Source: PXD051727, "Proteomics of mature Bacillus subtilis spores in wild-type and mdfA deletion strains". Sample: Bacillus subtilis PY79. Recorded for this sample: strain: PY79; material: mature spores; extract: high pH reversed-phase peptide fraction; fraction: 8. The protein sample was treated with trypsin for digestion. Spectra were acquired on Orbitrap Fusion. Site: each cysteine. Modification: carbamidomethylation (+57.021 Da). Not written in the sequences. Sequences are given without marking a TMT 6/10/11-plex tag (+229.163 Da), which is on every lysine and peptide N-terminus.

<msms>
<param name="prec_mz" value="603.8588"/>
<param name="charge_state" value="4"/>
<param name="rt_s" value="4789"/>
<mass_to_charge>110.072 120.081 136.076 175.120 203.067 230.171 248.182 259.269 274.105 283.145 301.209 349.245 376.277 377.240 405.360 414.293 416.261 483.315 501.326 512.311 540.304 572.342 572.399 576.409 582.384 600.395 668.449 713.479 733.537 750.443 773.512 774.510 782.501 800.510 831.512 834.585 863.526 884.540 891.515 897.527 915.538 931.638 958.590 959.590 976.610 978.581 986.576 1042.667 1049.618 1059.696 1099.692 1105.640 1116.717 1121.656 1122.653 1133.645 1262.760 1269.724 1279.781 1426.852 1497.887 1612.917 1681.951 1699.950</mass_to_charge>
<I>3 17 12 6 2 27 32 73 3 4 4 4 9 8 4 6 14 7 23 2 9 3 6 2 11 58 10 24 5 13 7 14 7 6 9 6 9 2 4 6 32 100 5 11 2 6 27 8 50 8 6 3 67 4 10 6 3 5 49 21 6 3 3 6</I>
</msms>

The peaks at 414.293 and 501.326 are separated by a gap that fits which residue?
The match is serine (S): gap 87.033, residue mass 87.032.

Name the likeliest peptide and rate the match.
1) ALSVLSDAFYGQPTKK (99%)

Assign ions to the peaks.
mz,ion
120.081,F immonium
136.076,Y immonium
203.067,internal-SD
230.171,tag ion
274.105,internal-SDA
301.209,b1
376.277,y1
414.293,b2
483.315,b3-H2O
501.326,b3
572.399,a4
582.384,b4-H2O
600.395,b4
713.479,b5
733.537,y2
782.501,b6-H2O
800.510,b6
834.585,y3
897.527,b7-H2O
915.538,b7
931.638,y4
986.576,b8
1042.667,y5-NH3
1059.696,y5
1099.692,y6-NH3
1116.717,y6
1133.645,b9
1262.760,y7-NH3
1279.781,y7
1426.852,y8
1497.887,y9
1612.917,y10
1681.951,y11-H2O
1699.950,y11

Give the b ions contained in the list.
b1, b2, b3, b4, b5, b6, b7, b8 and b9.

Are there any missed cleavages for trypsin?
1; cleavage was missed after K15.